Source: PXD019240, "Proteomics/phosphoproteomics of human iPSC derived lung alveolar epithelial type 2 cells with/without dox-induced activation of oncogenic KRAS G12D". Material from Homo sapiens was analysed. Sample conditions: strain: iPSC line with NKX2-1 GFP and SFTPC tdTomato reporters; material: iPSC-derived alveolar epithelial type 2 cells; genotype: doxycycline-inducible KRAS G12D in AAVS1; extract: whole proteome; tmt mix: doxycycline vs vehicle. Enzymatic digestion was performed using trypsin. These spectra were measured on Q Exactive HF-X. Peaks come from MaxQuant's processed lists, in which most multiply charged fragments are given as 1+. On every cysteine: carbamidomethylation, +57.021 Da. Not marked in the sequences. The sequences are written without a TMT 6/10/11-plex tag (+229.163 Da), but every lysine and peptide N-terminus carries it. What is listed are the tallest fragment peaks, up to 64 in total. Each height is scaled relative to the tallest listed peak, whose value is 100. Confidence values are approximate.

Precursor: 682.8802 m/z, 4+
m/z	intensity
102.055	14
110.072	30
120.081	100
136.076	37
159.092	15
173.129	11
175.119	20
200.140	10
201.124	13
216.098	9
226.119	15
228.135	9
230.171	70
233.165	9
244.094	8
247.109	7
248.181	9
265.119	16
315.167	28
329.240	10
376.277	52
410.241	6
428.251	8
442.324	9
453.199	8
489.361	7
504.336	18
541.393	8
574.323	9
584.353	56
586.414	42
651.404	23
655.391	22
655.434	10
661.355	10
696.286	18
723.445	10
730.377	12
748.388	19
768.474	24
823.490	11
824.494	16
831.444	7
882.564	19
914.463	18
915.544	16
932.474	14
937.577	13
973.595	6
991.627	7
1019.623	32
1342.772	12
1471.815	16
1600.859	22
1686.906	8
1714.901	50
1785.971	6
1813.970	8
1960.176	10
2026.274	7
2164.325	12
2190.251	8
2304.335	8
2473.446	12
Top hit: VLVNLNHPPEEENVFLAPQLAR
Certainty: confident
PTMs: only the fixed ones | Formula: C121[13C]4H199N32[15N]O35 | Bond coverage: 15 of 21 | Species: Homo sapiens | Neutral mass: 2727.492 Da | Order not fixed by the main ion series: L5-N6, P8-E10, P18-A21
Fragment ions: imm E = 102.055, imm H = 110.072, imm F = 120.081, y1 = 175.119, internal-NL-28 = 200.140, internal-EN-28 = 216.098, internal-PQ = 226.119, internal-NL = 228.135, intact tag = 230.171, internal-EN = 244.094, b1 = 329.240, internal-LAPQ = 410.241, b2 = 442.324, internal-PPEE = 453.199, b3 = 541.393, y5 = 584.353, y6 = 655.391, b4 = 655.434, internal-PPEEEN = 696.286, y7 = 768.474, b6 = 882.564, y8 = 915.544, a7 = 991.627, b7 = 1019.623, b10 = 1342.772, b11 = 1471.815, b12 = 1600.859, a13 = 1686.906, b13 = 1714.901, a14 = 1785.971, b14 = 1813.970